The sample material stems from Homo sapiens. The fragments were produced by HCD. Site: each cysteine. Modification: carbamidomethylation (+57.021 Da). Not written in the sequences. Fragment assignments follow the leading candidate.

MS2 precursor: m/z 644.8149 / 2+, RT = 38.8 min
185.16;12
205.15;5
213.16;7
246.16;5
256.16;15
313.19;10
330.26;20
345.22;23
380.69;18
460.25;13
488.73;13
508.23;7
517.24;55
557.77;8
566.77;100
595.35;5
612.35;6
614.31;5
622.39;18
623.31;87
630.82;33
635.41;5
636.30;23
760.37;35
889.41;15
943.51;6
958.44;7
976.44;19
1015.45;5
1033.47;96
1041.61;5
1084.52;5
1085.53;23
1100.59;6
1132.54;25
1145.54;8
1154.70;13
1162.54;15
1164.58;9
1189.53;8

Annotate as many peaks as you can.
mz,ion
246.16,y2
345.22,y3
460.25,y4
623.31,y5
760.37,y6
380.69,y6 2+
889.41,y7
976.44,y8
488.73,y8 2+
1033.47,y9
517.24,y9 2+
1132.54,y10
566.77,y10 2+
256.16,b2
313.19,b3
557.77,b10 2+
958.44,y8-H2O
1015.45,y9-H2O
508.23,y9-H2O 2+
636.30,p-NH3 2+

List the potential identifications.
(+43.01)-IVGSEHYDVAR, near certain

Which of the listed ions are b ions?
b2, b3 and b10.